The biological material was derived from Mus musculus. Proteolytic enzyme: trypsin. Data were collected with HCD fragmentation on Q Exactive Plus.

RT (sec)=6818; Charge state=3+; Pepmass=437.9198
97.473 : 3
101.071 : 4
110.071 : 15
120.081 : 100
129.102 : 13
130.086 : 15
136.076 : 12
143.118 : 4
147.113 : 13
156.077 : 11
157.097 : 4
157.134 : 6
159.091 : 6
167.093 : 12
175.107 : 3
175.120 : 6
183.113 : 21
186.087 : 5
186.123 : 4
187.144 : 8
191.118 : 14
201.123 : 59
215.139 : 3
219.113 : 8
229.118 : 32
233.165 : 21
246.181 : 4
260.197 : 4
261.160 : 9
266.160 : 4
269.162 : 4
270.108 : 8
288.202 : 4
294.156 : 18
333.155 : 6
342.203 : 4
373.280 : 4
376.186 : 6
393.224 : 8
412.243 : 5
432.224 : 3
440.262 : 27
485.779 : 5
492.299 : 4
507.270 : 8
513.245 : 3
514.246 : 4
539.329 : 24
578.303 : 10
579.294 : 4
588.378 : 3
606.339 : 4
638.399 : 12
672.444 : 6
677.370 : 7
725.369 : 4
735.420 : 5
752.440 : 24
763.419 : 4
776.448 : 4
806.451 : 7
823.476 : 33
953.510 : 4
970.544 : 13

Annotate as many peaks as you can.
Imm-H: 110.07
Imm-F: 120.08
y1-H2O: 129.10
y1-NH3: 130.09
y1: 147.11
int. AN: 186.09
int. FA-CO: 191.12
a2: 201.12
int. FA: 219.11
b2: 229.12
int. LF-CO: 233.17
y2: 246.18
int. LF: 261.16
int. VH(cam)-CO: 266.16
int. VH(cam): 294.16
int. FAN: 333.16
b3: 342.20
int. DLF: 376.19
int. VVH(cam): 393.22
y7²⁺: 412.24
int. FANV: 432.22
y3: 440.26
y8²⁺: 485.78
int. NVVH(cam): 507.27
y4: 539.33
y5: 638.40
y6-NH3: 735.42
y6: 752.44
y7-NH3: 806.45
y7: 823.48
y8: 970.54

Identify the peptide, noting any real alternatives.
LDLFANVVH(cam)VK
Confidence: 0.90
Lower-ranked matches: n/a